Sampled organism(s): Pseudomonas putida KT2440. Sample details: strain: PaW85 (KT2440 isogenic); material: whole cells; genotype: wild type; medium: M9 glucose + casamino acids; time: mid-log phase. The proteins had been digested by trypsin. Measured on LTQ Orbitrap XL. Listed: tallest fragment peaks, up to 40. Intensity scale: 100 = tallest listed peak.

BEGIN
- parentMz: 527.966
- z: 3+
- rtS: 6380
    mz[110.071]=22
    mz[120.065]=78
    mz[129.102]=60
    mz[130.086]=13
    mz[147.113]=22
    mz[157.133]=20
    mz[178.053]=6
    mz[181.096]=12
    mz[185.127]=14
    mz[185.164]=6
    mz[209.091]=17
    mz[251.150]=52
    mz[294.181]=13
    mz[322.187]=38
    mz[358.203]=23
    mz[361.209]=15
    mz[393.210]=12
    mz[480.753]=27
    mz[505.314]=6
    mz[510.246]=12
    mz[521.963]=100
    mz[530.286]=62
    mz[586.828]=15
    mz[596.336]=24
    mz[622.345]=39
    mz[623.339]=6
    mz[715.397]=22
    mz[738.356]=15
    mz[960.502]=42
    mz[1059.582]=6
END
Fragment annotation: y1 +K = 147.113, y9 = 960.502, y9^2 = 480.753, y10^2 +V = 530.286, y11^2 +I = 586.828, y12^2 +A = 622.345, y1-18 = 129.102, y1-17 = 130.086, b2-17 = 209.091, b4-17 = 393.210, b5-18 = 505.314, p-18^3 = 521.963, int IA-28 = 157.133, int IA = 185.127
Possible sequences:
  QPIAIVGEDKVEGVK, probability 0.90
Modifications: none | Calculated monoisotopic mass: 1580.8774 Da | Intensity explained: 56% | Bonds covered: 5 of 14 | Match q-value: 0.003 | Species: Pseudomonas putida | Order not fixed by the main ion series: Q1-I3, G7-V14
Further peaks fit a co-eluting peptide: LHAMGLDEPAKADIT, 3+, precursor 527.94. Ions: y1 = 120.065, b2 = 251.150, b3 = 322.187, b5 = 510.246, y7 = 715.397, b7 = 738.356